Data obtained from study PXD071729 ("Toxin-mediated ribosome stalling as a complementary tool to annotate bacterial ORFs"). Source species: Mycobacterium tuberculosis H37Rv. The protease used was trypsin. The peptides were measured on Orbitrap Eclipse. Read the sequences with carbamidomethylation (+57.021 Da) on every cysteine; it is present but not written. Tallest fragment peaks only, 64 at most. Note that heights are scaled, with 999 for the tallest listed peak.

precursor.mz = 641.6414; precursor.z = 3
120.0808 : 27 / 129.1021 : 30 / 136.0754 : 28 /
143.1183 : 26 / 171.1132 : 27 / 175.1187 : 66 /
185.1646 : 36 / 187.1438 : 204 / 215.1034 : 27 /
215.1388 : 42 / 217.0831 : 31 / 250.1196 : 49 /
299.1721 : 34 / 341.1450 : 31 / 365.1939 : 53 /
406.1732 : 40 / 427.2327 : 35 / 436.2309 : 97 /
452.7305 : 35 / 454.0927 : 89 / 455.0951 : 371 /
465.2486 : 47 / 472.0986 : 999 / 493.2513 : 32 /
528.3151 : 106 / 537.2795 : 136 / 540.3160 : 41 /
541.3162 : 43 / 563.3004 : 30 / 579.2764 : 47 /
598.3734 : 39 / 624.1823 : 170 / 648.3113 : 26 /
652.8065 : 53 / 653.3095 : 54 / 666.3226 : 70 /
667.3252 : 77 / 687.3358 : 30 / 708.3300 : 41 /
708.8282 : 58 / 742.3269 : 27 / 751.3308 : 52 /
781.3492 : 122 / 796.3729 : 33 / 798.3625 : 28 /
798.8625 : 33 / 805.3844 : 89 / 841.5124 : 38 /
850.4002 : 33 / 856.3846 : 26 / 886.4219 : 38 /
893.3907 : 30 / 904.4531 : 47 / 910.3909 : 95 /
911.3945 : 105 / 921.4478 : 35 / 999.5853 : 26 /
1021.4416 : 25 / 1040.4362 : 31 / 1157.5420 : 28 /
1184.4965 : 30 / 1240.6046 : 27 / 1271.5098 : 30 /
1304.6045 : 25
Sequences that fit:
1. VAQQLLSGSEEDETAW[Trp->Kynurenin]R (confidence 90%)
Chemical formula: C80H127N23O32
Mass error: +0.3 ppm
Share of listed intensity explained: 21%
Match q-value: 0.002
Protein: Probable multifunctional mycocerosic acid synthase membrane-associated Mas (mas, I6Y231)
Position in protein: 1374-1390
Residues the ladder does not order: V1-A2, L6-E10
Ions assigned:
ion	m/z
y4	537.2795
y6	781.3492
y7 iso1	911.3945
y3	436.2309
y7	910.3909
y5	666.3226
y1	175.1187
y2	365.1939
b5	540.3160
b4	427.2327
b3	299.1721
b2	171.1132
y5-18	648.3113
a2	143.1183